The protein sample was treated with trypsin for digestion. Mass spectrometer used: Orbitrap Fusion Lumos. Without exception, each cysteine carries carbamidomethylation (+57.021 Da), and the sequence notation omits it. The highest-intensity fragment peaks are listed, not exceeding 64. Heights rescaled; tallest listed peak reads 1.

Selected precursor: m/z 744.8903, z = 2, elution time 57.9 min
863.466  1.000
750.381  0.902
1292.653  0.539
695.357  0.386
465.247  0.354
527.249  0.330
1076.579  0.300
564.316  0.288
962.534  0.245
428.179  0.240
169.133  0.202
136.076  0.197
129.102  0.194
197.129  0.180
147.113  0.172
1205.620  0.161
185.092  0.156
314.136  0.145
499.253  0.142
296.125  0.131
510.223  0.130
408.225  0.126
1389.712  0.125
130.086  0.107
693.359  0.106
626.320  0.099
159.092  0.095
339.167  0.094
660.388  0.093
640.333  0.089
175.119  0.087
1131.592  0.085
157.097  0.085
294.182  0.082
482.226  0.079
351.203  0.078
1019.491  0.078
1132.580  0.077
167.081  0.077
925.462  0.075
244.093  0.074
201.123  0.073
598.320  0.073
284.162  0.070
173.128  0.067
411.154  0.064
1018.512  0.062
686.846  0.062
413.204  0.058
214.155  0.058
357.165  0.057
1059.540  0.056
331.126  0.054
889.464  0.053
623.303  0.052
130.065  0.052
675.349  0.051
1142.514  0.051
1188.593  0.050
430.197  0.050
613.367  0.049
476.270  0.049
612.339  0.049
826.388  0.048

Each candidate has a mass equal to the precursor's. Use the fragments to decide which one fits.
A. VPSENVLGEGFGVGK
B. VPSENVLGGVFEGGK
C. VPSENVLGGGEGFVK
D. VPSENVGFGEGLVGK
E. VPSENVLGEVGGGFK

Choice E, VPSENVLGEVGGGFK. The b and y ion matches total 17 for A, 15 for B, 15 for C, 13 for D and 21 for E.

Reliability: high
Annotation:
147.113 y1 +K
294.182 y2 +F
351.203 y3 +G
408.225 y4 +G
465.247 y5 +G
564.316 y6 +V
693.359 y7 +E
750.381 y8 +G
863.466 y9 +L
962.534 y10 +V
1076.579 y11 +N
1205.620 y12 +E
1292.653 y13 +S
1389.712 y14 +P
695.357 y14++
197.129 b2 +VP
284.162 b3 +S
413.204 b4 +E
527.249 b5 +N
626.320 b6 +V
925.462 b9 +LGE
129.102 y1-H2O
130.086 y1-NH3
675.349 y7-H2O
1188.593 y12-NH3
686.846 y14-NH3++
510.223 b5-NH3
169.133 a2
499.253 a5
598.320 a6
157.097 int VG
167.081 int PS-H2O
185.092 int PS
244.093 int EN
296.125 int PSE-H2O
314.136 int PSE
331.126 int SEN
428.179 int PSEN
430.197 int SENV
640.333 int PSENVL